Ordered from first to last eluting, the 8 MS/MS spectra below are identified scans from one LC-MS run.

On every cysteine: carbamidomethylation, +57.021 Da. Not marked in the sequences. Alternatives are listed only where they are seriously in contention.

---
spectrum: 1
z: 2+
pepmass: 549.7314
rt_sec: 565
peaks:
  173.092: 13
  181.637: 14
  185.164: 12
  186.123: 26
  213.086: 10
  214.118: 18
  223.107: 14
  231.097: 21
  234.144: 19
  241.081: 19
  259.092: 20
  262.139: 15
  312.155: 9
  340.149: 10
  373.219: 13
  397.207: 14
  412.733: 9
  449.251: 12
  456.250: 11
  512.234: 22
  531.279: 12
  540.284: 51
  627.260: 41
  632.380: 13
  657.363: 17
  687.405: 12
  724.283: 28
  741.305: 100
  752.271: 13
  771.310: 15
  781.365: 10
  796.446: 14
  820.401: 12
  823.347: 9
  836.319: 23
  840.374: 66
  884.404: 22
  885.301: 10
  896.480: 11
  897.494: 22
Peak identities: 234.144 y2; 397.207 y3; 512.234 y4; 627.260 y5; 741.305 y6; 840.374 y7; 259.092 b2; 724.283 y6-NH3; 823.347 y7-NH3; 241.081 b2-H2O; 340.149 b3-H2O; 231.097 a2; 186.123 internal VN-CO; 214.118 internal VN
Interpretation: EEVNDDYSK
Est. probability: 0.99
Precursor error: -2.8 ppm
Bond coverage: 6 of 8
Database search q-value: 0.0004
Precursor neutral mass: 1097.448 Da

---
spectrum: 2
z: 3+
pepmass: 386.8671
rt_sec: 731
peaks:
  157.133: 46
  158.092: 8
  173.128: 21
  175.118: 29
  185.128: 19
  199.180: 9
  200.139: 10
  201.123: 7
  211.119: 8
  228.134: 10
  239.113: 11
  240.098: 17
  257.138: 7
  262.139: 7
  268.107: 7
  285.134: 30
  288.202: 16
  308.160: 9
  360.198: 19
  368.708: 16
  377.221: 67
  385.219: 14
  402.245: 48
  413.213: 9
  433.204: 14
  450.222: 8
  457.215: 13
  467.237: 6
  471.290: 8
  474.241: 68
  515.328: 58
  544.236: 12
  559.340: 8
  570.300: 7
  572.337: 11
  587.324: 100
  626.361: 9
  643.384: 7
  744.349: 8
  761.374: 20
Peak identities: 262.139 y2; 433.204 y4; 761.374 y7; 544.236 y5-NH3; 744.349 y7-NH3; 467.237 b4-H2O
Interpretation: IFHSLQGNDK
Est. probability: 0.90
Precursor error: -3.0 ppm
Bond coverage: 3 of 9
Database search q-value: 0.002
Precursor neutral mass: 1157.579 Da

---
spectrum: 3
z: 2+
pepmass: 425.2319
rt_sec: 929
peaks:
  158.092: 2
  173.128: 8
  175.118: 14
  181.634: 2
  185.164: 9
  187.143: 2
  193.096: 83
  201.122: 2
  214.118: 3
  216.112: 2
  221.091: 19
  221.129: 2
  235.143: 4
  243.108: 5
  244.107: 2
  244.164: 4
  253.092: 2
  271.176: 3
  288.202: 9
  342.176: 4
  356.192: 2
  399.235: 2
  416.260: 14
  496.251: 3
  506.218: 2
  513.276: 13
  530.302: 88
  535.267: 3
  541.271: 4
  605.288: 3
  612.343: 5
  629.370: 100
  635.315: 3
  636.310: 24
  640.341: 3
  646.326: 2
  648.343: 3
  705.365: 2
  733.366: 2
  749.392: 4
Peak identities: 175.118 y1; 288.202 y2; 416.260 y3; 530.302 y4; 629.370 y5; 221.091 b2; 158.092 y1-NH3; 271.176 y2-NH3; 399.235 y3-NH3; 513.276 y4-NH3; 612.343 y5-NH3; 193.096 a2; 214.118 internal VN; 243.108 internal NQ; 342.176 internal VNQ; 356.192 internal NQL
Interpretation: GYVNQLR
Est. probability: 0.99
Precursor error: -1.4 ppm
Bond coverage: 5 of 6
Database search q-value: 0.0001
Precursor neutral mass: 848.449 Da

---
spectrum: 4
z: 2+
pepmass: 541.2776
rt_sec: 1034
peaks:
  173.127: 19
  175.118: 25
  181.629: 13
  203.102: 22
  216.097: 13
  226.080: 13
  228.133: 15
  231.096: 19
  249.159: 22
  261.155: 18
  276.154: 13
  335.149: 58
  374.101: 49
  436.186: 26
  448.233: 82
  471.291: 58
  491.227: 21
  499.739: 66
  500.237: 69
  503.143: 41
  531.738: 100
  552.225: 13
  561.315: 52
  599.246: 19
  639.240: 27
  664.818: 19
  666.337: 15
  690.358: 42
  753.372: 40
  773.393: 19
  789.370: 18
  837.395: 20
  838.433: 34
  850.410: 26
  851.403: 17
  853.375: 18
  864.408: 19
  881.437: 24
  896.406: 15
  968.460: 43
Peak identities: 276.154 y2; 666.337 y5; 753.372 y6; 881.437 y7; 968.460 y8; 864.408 y7-NH3; 789.370 b7-NH3; 173.127 a2
Interpretation: LSQSYNLEK
Est. probability: 0.99
Precursor error: -4.1 ppm
Bond coverage: 5 of 8
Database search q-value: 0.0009
Precursor neutral mass: 1080.541 Da

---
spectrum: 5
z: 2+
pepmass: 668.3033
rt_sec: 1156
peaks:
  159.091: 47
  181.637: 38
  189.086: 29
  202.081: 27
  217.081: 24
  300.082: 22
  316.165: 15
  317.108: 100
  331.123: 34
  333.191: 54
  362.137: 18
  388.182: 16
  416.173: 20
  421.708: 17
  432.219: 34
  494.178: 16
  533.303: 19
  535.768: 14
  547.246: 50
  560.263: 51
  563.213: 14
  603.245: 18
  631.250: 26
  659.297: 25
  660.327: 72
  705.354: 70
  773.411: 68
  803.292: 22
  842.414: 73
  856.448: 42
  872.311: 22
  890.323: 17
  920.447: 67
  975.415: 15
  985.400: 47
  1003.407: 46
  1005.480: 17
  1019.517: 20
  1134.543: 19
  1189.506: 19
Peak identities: 333.191 y2; 533.303 y4; 705.354 y6; 842.414 y7; 421.708 y7²⁺; 1005.480 y8; 560.263 y9²⁺; 217.081 b2; 331.123 b3; 631.250 b5; 803.292 b7; 890.323 b8; 1003.407 b9; 316.165 y2-NH3; 872.311 b8-H2O; 985.400 b9-H2O; 189.086 a2; 975.415 a9; 659.297 prec-H2O²⁺; 159.091 imm(W)
Interpretation: SENYHGDSIWK
Est. probability: 0.99
Precursor error: +2.2 ppm
Bond coverage: 7 of 10
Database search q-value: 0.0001
Precursor neutral mass: 1334.592 Da

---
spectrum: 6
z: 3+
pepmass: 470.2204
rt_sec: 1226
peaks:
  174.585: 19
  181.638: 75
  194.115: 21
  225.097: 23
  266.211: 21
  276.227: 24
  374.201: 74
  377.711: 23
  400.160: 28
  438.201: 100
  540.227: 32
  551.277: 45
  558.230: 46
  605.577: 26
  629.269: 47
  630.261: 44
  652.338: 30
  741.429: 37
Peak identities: 438.201 y4; 551.277 y5; 652.338 y6; 400.160 b3; 558.230 b5; 629.269 b6; 374.201 y4-CH4SO; 540.227 b5-H2O; 225.097 internal HS
Interpretation: DFHSAAQTLGSM[+15.9949]K
Est. probability: 0.99
Precursor error: -4.2 ppm
Bond coverage: 6 of 12
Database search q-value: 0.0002
Precursor neutral mass: 1407.639 Da

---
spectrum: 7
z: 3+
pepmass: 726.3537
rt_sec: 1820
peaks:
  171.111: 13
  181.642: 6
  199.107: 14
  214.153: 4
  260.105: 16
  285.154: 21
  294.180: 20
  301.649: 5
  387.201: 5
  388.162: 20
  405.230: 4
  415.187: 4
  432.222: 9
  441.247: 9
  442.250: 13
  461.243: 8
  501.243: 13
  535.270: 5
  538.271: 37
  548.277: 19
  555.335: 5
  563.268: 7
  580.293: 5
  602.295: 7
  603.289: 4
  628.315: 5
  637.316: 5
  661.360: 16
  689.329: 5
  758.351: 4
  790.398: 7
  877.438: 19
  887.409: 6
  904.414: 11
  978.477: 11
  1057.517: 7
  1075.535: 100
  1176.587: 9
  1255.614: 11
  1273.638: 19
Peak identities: 461.243 y4; 548.277 y5; 661.360 y6; 790.398 y7; 877.438 y8; 978.477 y9; 1075.535 y10; 538.271 y10²⁺; 1176.587 y11; 1273.638 y12; 637.316 y12²⁺; 260.105 b2; 388.162 b3; 501.243 b4; 602.295 b5; 689.329 b6; 904.414 b8; 1057.517 y10-H2O; 580.293 y11-NH3²⁺; 1255.614 y12-H2O; 628.315 y12-H2O²⁺; 758.351 b7-H2O; 887.409 b8-NH3; 171.111 internal PT-CO; 199.107 internal PT
Interpretation: MQQITSSQPTPTSELSSAQR
Est. probability: 0.99
Precursor error: -1.7 ppm
Bond coverage: 14 of 19
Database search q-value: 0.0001
Precursor neutral mass: 2176.039 Da

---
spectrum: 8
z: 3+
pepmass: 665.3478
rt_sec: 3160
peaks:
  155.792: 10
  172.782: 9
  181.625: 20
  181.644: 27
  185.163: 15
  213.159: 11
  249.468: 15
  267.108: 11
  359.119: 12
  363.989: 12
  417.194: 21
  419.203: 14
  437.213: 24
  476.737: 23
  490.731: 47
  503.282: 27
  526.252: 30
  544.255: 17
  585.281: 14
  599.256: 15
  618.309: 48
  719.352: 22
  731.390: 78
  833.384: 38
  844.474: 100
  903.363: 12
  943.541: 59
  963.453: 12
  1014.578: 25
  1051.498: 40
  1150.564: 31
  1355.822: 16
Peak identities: 503.282 y5; 618.309 y6; 731.390 y7; 844.474 y8; 943.541 y9; 1014.578 y10; 267.108 b2; 437.213 b4; 719.352 b7; 833.384 b8; 417.194 b8²⁺; 490.731 b9²⁺; 1051.498 b10; 526.252 b10²⁺; 1150.564 b11; 419.203 b4-H2O; 185.163 internal VI-CO; 213.159 internal VI; 359.119 internal DGDA
Interpretation: EHGLPQGNFAVIIDGDALK
Est. probability: 0.99
Precursor error: -2.7 ppm
Bond coverage: 10 of 18
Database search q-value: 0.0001
Precursor neutral mass: 1993.022 Da

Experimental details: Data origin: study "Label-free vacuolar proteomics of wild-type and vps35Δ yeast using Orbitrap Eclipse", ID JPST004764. Species sampled: Saccharomyces cerevisiae. Sample details: strain: BY4741; material: isolated vacuoles; genotype: vps35 deletion; time: stationary phase. Proteolysis: trypsin. The fragmentation method was HCD, and the measurements were made on Orbitrap Eclipse.